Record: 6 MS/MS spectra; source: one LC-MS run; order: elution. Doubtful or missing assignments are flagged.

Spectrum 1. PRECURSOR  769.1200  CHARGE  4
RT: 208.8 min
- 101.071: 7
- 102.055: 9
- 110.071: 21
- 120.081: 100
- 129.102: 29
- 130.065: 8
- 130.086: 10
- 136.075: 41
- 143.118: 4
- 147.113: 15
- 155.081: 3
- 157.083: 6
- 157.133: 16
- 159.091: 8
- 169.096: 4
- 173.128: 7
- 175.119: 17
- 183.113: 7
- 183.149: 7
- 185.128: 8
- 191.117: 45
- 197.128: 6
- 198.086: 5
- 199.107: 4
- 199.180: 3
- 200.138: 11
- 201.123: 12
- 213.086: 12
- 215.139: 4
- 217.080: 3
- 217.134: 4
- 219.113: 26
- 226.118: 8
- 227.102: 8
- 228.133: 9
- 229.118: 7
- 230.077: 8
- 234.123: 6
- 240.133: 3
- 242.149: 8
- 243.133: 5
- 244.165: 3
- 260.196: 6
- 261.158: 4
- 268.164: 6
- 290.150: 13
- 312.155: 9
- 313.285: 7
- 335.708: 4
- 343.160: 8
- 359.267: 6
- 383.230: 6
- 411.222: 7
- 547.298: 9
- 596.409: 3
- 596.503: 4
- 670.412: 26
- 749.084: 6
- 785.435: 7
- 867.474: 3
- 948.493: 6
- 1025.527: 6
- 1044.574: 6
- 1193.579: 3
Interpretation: AFALN[+0.9840]DLDDYEKHFTVMNYDPDVVLK
Confidence: 55%
Runners-up: AFALNDLDDYEKHFTVMNYDPDVVLK via the M+1 peak, 25%; AFALNDLDDYEKHFTVMN[+0.9840]YDPDVVLK, 5%
Observed mass: 3072.451 Da
Marked peaks (best match):
- 101.071: 7 [unknown]
- 102.055: 9 [E immonium]
- 110.071: 21 [H immonium]
- 120.081: 100 [F immonium]
- 129.102: 29 [y1-H2O]
- 130.065: 8 [unknown]
- 130.086: 10 [y1-NH3]
- 136.075: 41 [Y immonium]
- 143.118: 4 [unknown]
- 147.113: 15 [y1]
- 155.081: 3 [unknown]
- 157.083: 6 [unknown]
- 157.133: 16 [internal AL-CO]
- 159.091: 8 [unknown]
- 169.096: 4 [unknown]
- 173.128: 7 [internal TV-CO]
- 175.119: 17 [unknown]
- 183.113: 7 [internal TV-H2O]
- 183.149: 7 [unknown]
- 185.128: 8 [internal AL]
- 191.117: 45 [a2]
- 197.128: 6 [unknown]
- 198.086: 5 [unknown]
- 199.107: 4 [unknown]
- 199.180: 3 [unknown]
- 200.138: 11 [unknown]
- 201.123: 12 [internal TV]
- 213.086: 12 [internal DP]
- 215.139: 4 [unknown]
- 217.080: 3 [unknown]
- 217.134: 4 [unknown]
- 219.113: 26 [b2]
- 226.118: 8 [unknown]
- 227.102: 8 [unknown]
- 228.133: 9 [unknown]
- 229.118: 7 [internal LN[+0.9840]]
- 230.077: 8 [unknown]
- 234.123: 6 [unknown]
- 240.133: 3 [unknown]
- 242.149: 8 [unknown]
- 243.133: 5 [unknown]
- 244.165: 3 [unknown]
- 260.196: 6 [y2]
- 261.158: 4 [unknown]
- 268.164: 6 [unknown]
- 290.150: 13 [b3]
- 312.155: 9 [internal PDV]
- 313.285: 7 [unknown]
- 335.708: 4 [y6(2+)]
- 343.160: 8 [unknown]
- 359.267: 6 [y3]
- 383.230: 6 [unknown]
- 411.222: 7 [internal PDVV]
- 547.298: 9 [unknown]
- 596.409: 3 [unknown]
- 596.503: 4 [unknown]
- 670.412: 26 [y6]
- 749.084: 6 [unknown]
- 785.435: 7 [y7]
- 867.474: 3 [unknown]
- 948.493: 6 [y8]
- 1025.527: 6 [unknown]
- 1044.574: 6 [unknown]
- 1193.579: 3 [y10]

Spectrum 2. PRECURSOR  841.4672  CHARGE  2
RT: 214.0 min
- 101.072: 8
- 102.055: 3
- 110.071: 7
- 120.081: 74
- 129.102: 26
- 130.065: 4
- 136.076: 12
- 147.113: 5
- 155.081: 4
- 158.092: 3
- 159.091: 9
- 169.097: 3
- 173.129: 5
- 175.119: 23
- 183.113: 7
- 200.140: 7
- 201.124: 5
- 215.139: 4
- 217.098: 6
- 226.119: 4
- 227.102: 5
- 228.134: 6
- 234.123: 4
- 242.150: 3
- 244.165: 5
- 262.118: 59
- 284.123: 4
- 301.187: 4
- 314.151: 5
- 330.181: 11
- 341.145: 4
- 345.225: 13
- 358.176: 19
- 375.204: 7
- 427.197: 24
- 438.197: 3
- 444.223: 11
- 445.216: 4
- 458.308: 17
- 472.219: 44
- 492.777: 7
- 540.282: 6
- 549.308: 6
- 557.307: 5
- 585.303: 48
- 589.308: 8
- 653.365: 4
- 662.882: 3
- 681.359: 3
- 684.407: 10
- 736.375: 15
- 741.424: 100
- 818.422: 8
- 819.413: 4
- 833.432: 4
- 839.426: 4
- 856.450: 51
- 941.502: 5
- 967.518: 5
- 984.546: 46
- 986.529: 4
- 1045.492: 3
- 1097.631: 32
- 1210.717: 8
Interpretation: [-17.0265]-QVFNLLKDGPEIGLR
Confidence: 99%
Modifications: cyclisation to pyroglutamate on the N-terminus
Calculated monoisotopic mass: 1680.9199 Da
Observed mass: 1680.920 Da
Marked peaks:
- 101.072: 8 [Q immonium]
- 102.055: 3 [E immonium]
- 110.071: 7 [unknown]
- 120.081: 74 [F immonium]
- 129.102: 26 [unknown]
- 130.065: 4 [unknown]
- 136.076: 12 [unknown]
- 147.113: 5 [unknown]
- 155.081: 4 [internal GP]
- 158.092: 3 [y1-NH3]
- 159.091: 9 [unknown]
- 169.097: 3 [unknown]
- 173.129: 5 [unknown]
- 175.119: 23 [y1]
- 183.113: 7 [a2]
- 200.140: 7 [internal NL-CO]
- 201.124: 5 [unknown]
- 215.139: 4 [unknown]
- 217.098: 6 [unknown]
- 226.119: 4 [unknown]
- 227.102: 5 [internal PE]
- 228.134: 6 [internal NL]
- 234.123: 4 [internal FN-CO]
- 242.150: 3 [unknown]
- 244.165: 5 [unknown]
- 262.118: 59 [internal FN]
- 284.123: 4 [internal GPE]
- 301.187: 4 [unknown]
- 314.151: 5 [unknown]
- 330.181: 11 [a3]
- 341.145: 4 [b3-NH3]
- 345.225: 13 [y3]
- 358.176: 19 [b3]
- 375.204: 7 [internal FNL]
- 427.197: 24 [unknown]
- 438.197: 3 [unknown]
- 444.223: 11 [a4]
- 445.216: 4 [unknown]
- 458.308: 17 [y4]
- 472.219: 44 [b4]
- 492.777: 7 [y9(2+)]
- 540.282: 6 [unknown]
- 549.308: 6 [unknown]
- 557.307: 5 [a5]
- 585.303: 48 [b5]
- 589.308: 8 [unknown]
- 653.365: 4 [unknown]
- 662.882: 3 [y12(2+)]
- 681.359: 3 [b6-NH3]
- 684.407: 10 [y6]
- 736.375: 15 [unknown]
- 741.424: 100 [y7]
- 818.422: 8 [unknown]
- 819.413: 4 [unknown]
- 833.432: 4 [unknown]
- 839.426: 4 [y8-NH3]
- 856.450: 51 [y8]
- 941.502: 5 [b8]
- 967.518: 5 [y9-NH3]
- 984.546: 46 [y9]
- 986.529: 4 [unknown]
- 1045.492: 3 [unknown]
- 1097.631: 32 [y10]
- 1210.717: 8 [y11]

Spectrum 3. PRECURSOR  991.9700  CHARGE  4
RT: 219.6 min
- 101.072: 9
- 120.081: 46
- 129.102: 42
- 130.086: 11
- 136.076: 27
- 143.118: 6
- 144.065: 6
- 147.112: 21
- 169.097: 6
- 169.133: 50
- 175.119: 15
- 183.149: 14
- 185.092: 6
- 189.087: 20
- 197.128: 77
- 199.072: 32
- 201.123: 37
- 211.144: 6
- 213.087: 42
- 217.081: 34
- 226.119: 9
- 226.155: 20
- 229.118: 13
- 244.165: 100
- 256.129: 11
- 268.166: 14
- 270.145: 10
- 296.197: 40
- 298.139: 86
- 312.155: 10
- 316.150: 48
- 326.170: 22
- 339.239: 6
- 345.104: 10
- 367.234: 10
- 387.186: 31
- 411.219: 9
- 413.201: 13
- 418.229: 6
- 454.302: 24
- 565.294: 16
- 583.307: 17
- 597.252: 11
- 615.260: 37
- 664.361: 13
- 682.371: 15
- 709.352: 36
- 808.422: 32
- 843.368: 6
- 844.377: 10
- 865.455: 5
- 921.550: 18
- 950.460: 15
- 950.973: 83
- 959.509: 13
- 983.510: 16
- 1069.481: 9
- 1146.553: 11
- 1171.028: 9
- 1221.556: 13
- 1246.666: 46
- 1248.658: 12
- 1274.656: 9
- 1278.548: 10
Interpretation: DTVAPVVPDLSSDIDTSNFDDLEEDKGEEETFPIPK via the M+1 peak
Confidence: 85%
Modifications: none
Calculated monoisotopic mass: 3962.8321 Da
Observed mass: 3963.851 Da (M+1 peak)
Marked peaks:
- 101.072: 9 [unknown]
- 120.081: 46 [F immonium]
- 129.102: 42 [y1-H2O]
- 130.086: 11 [y1-NH3]
- 136.076: 27 [unknown]
- 143.118: 6 [unknown]
- 144.065: 6 [unknown]
- 147.112: 21 [y1]
- 169.097: 6 [unknown]
- 169.133: 50 [unknown]
- 175.119: 15 [unknown]
- 183.149: 14 [unknown]
- 185.092: 6 [unknown]
- 189.087: 20 [a2]
- 197.128: 77 [unknown]
- 199.072: 32 [b2-H2O]
- 201.123: 37 [unknown]
- 211.144: 6 [unknown]
- 213.087: 42 [unknown]
- 217.081: 34 [b2]
- 226.119: 9 [unknown]
- 226.155: 20 [y2-H2O]
- 229.118: 13 [unknown]
- 244.165: 100 [y2]
- 256.129: 11 [unknown]
- 268.166: 14 [internal VAP]
- 270.145: 10 [unknown]
- 296.197: 40 [internal PVV]
- 298.139: 86 [b3-H2O]
- 312.155: 10 [internal VPD]
- 316.150: 48 [b3]
- 326.170: 22 [internal PDL]
- 339.239: 6 [y3-H2O]
- 345.104: 10 [unknown]
- 367.234: 10 [internal VAPV]
- 387.186: 31 [b4]
- 411.219: 9 [unknown]
- 413.201: 13 [internal PDLS]
- 418.229: 6 [unknown]
- 454.302: 24 [y4]
- 565.294: 16 [b6-H2O]
- 583.307: 17 [b6]
- 597.252: 11 [unknown]
- 615.260: 37 [internal PDLSSD]
- 664.361: 13 [b7-H2O]
- 682.371: 15 [b7]
- 709.352: 36 [unknown]
- 808.422: 32 [unknown]
- 843.368: 6 [unknown]
- 844.377: 10 [unknown]
- 865.455: 5 [unknown]
- 921.550: 18 [unknown]
- 950.460: 15 [unknown]
- 950.973: 83 [unknown]
- 959.509: 13 [unknown]
- 983.510: 16 [unknown]
- 1069.481: 9 [y18(2+)]
- 1146.553: 11 [y10]
- 1171.028: 9 [unknown]
- 1221.556: 13 [unknown]
- 1246.666: 46 [unknown]
- 1248.658: 12 [unknown]
- 1274.656: 9 [y11]
- 1278.548: 10 [unknown]

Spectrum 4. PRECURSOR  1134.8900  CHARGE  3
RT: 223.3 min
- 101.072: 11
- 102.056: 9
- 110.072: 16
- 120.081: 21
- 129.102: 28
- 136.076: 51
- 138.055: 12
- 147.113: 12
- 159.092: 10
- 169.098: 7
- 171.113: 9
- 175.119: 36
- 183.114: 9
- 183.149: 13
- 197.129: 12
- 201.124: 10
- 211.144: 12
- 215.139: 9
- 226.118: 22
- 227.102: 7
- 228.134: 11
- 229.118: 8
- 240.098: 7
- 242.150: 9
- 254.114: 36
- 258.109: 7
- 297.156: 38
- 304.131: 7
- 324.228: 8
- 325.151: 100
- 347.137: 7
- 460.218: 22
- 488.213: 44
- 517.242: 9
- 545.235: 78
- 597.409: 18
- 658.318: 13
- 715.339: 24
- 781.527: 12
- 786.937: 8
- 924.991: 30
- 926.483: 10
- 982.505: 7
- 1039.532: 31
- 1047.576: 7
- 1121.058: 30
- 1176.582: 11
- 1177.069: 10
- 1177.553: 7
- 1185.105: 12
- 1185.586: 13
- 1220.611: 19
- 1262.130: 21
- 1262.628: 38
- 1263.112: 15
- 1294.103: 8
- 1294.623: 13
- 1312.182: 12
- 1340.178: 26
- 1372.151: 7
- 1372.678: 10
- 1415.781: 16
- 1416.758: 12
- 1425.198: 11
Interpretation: Q[+0.9840]AAAYGLGVMAQYGGDNYRPFC[+57.0215]TEALPLLVR
Confidence: 85%
Modifications: deamidation on Q1 and carbamidomethylation on C22
Calculated monoisotopic mass: 3401.6537 Da
Observed mass: 3401.648 Da
Marked peaks:
- 101.072: 11 [Q immonium]
- 102.056: 9 [a1]
- 110.072: 16 [unknown]
- 120.081: 21 [F immonium]
- 129.102: 28 [unknown]
- 136.076: 51 [Y immonium]
- 138.055: 12 [unknown]
- 147.113: 12 [unknown]
- 159.092: 10 [unknown]
- 169.098: 7 [unknown]
- 171.113: 9 [internal GL]
- 175.119: 36 [y1]
- 183.114: 9 [unknown]
- 183.149: 13 [internal LP-CO]
- 197.129: 12 [unknown]
- 201.124: 10 [unknown]
- 211.144: 12 [internal LP]
- 215.139: 9 [unknown]
- 226.118: 22 [unknown]
- 227.102: 7 [unknown]
- 228.134: 11 [internal GLG]
- 229.118: 8 [unknown]
- 240.098: 7 [unknown]
- 242.150: 9 [unknown]
- 254.114: 36 [b3-H2O]
- 258.109: 7 [unknown]
- 297.156: 38 [unknown]
- 304.131: 7 [unknown]
- 324.228: 8 [internal LPL]
- 325.151: 100 [b4-H2O]
- 347.137: 7 [unknown]
- 460.218: 22 [unknown]
- 488.213: 44 [b5-H2O]
- 517.242: 9 [unknown]
- 545.235: 78 [b6-H2O]
- 597.409: 18 [y5]
- 658.318: 13 [b7-H2O]
- 715.339: 24 [b8-H2O]
- 781.527: 12 [y7]
- 786.937: 8 [unknown]
- 924.991: 30 [y15(2+)]
- 926.483: 10 [unknown]
- 982.505: 7 [y16(2+)]
- 1039.532: 31 [y18(2+)]
- 1047.576: 7 [unknown]
- 1121.058: 30 [y19(2+)]
- 1176.582: 11 [y20-NH3(2+)]
- 1177.069: 10 [unknown]
- 1177.553: 7 [unknown]
- 1185.105: 12 [y20(2+)]
- 1185.586: 13 [unknown]
- 1220.611: 19 [y21(2+)]
- 1262.130: 21 [unknown]
- 1262.628: 38 [unknown]
- 1263.112: 15 [unknown]
- 1294.103: 8 [unknown]
- 1294.623: 13 [unknown]
- 1312.182: 12 [unknown]
- 1340.178: 26 [unknown]
- 1372.151: 7 [unknown]
- 1372.678: 10 [unknown]
- 1415.781: 16 [y12]
- 1416.758: 12 [unknown]
- 1425.198: 11 [unknown]

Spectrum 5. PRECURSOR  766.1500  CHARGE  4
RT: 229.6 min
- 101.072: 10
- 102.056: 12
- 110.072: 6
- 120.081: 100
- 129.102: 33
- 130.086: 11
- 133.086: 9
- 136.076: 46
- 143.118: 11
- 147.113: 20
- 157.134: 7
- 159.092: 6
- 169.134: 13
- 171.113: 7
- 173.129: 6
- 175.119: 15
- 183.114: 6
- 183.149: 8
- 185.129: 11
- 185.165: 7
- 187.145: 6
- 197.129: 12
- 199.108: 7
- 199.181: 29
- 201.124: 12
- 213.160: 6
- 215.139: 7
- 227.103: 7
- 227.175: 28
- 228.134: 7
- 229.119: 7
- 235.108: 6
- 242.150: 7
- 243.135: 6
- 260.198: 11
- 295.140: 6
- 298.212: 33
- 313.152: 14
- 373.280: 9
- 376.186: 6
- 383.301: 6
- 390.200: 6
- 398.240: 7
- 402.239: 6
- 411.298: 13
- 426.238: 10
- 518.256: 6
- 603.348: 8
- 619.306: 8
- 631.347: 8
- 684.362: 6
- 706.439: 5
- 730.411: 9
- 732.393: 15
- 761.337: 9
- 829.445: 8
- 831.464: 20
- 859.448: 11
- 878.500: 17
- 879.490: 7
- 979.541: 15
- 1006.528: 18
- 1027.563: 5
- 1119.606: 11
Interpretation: VEKFDLVPVPTN[+0.9840]LYGDFFTGDAYVILK
Confidence: 85%
Modifications: deamidation on N12
Calculated monoisotopic mass: 3060.5736 Da
Observed mass: 3060.571 Da
Marked peaks:
- 101.072: 10 [unknown]
- 102.056: 12 [E immonium]
- 110.072: 6 [unknown]
- 120.081: 100 [F immonium]
- 129.102: 33 [y1-H2O]
- 130.086: 11 [y1-NH3]
- 133.086: 9 [unknown]
- 136.076: 46 [Y immonium]
- 143.118: 11 [unknown]
- 147.113: 20 [y1]
- 157.134: 7 [unknown]
- 159.092: 6 [unknown]
- 169.134: 13 [unknown]
- 171.113: 7 [unknown]
- 173.129: 6 [unknown]
- 175.119: 15 [unknown]
- 183.114: 6 [unknown]
- 183.149: 8 [unknown]
- 185.129: 11 [unknown]
- 185.165: 7 [unknown]
- 187.145: 6 [y3(2+)]
- 197.129: 12 [unknown]
- 199.108: 7 [unknown]
- 199.181: 29 [unknown]
- 201.124: 12 [a2]
- 213.160: 6 [unknown]
- 215.139: 7 [unknown]
- 227.103: 7 [unknown]
- 227.175: 28 [unknown]
- 228.134: 7 [unknown]
- 229.119: 7 [b2]
- 235.108: 6 [unknown]
- 242.150: 7 [unknown]
- 243.135: 6 [unknown]
- 260.198: 11 [y2]
- 295.140: 6 [unknown]
- 298.212: 33 [unknown]
- 313.152: 14 [unknown]
- 373.280: 9 [y3]
- 376.186: 6 [internal FDL]
- 383.301: 6 [unknown]
- 390.200: 6 [unknown]
- 398.240: 7 [unknown]
- 402.239: 6 [y7-H2O(2+)]
- 411.298: 13 [unknown]
- 426.238: 10 [unknown]
- 518.256: 6 [unknown]
- 603.348: 8 [unknown]
- 619.306: 8 [b5]
- 631.347: 8 [unknown]
- 684.362: 6 [unknown]
- 706.439: 5 [unknown]
- 730.411: 9 [unknown]
- 732.393: 15 [b6]
- 761.337: 9 [unknown]
- 829.445: 8 [unknown]
- 831.464: 20 [b7]
- 859.448: 11 [unknown]
- 878.500: 17 [y8]
- 879.490: 7 [unknown]
- 979.541: 15 [y9]
- 1006.528: 18 [unknown]
- 1027.563: 5 [unknown]
- 1119.606: 11 [unknown]

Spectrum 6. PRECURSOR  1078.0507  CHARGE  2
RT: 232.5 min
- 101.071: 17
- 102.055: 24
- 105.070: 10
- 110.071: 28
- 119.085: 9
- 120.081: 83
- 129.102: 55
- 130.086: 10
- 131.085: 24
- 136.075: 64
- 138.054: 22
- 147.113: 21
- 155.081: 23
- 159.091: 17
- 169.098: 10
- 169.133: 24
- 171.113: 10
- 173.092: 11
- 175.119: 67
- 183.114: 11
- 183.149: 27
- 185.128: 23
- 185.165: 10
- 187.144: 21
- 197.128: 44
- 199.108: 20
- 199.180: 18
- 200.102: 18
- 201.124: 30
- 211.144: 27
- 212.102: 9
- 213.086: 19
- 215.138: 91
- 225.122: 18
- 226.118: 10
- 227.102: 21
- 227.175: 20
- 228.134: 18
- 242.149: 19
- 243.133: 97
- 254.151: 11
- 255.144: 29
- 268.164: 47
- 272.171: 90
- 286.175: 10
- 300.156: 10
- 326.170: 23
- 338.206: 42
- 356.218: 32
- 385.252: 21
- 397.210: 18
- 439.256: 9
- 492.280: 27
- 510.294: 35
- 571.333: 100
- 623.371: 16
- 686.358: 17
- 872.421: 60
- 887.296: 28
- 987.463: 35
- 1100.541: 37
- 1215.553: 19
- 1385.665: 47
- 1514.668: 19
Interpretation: ELLATLEGLDLDGEDWLPR
Confidence: 99%
Modifications: none
Calculated monoisotopic mass: 2154.0845 Da
Observed mass: 2154.087 Da
Marked peaks:
- 101.071: 17 [unknown]
- 102.055: 24 [a1]
- 105.070: 10 [unknown]
- 110.071: 28 [unknown]
- 119.085: 9 [unknown]
- 120.081: 83 [unknown]
- 129.102: 55 [unknown]
- 130.086: 10 [unknown]
- 131.085: 24 [unknown]
- 136.075: 64 [unknown]
- 138.054: 22 [unknown]
- 147.113: 21 [unknown]
- 155.081: 23 [internal AT-H2O]
- 159.091: 17 [W immonium]
- 169.098: 10 [unknown]
- 169.133: 24 [unknown]
- 171.113: 10 [internal GL]
- 173.092: 11 [internal AT]
- 175.119: 67 [y1]
- 183.114: 11 [unknown]
- 183.149: 27 [internal LP-CO]
- 185.128: 23 [internal LA]
- 185.165: 10 [unknown]
- 187.144: 21 [unknown]
- 197.128: 44 [unknown]
- 199.108: 20 [unknown]
- 199.180: 18 [internal LL-CO]
- 200.102: 18 [unknown]
- 201.124: 30 [unknown]
- 211.144: 27 [internal LP]
- 212.102: 9 [unknown]
- 213.086: 19 [unknown]
- 215.138: 91 [a2]
- 225.122: 18 [b2-H2O]
- 226.118: 10 [unknown]
- 227.102: 21 [unknown]
- 227.175: 20 [internal LL]
- 228.134: 18 [unknown]
- 242.149: 19 [unknown]
- 243.133: 97 [b2]
- 254.151: 11 [unknown]
- 255.144: 29 [y2-NH3]
- 268.164: 47 [internal LAT-H2O]
- 272.171: 90 [y2]
- 286.175: 10 [internal LAT]
- 300.156: 10 [internal LEG]
- 326.170: 23 [unknown]
- 338.206: 42 [b3-H2O]
- 356.218: 32 [b3]
- 385.252: 21 [y3]
- 397.210: 18 [unknown]
- 439.256: 9 [unknown]
- 492.280: 27 [unknown]
- 510.294: 35 [b5-H2O]
- 571.333: 100 [y4]
- 623.371: 16 [b6-H2O]
- 686.358: 17 [y5]
- 872.421: 60 [y7]
- 887.296: 28 [unknown]
- 987.463: 35 [y8]
- 1100.541: 37 [y9]
- 1215.553: 19 [y10]
- 1385.665: 47 [y12]
- 1514.668: 19 [unknown]

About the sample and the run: The sample under study is from Homo sapiens. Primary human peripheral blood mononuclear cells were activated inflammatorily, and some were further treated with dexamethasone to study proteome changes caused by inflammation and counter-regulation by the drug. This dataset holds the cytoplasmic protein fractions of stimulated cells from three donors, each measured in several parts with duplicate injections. Experimental condition: material: peripheral blood mononuclear cells; treatment: inflammatory stimulation; extract: cytoplasmic protein fraction; method: Q Exactive, shotgun LC-MS/MS. Digestion was done with trypsin. Fragmentation = HCD.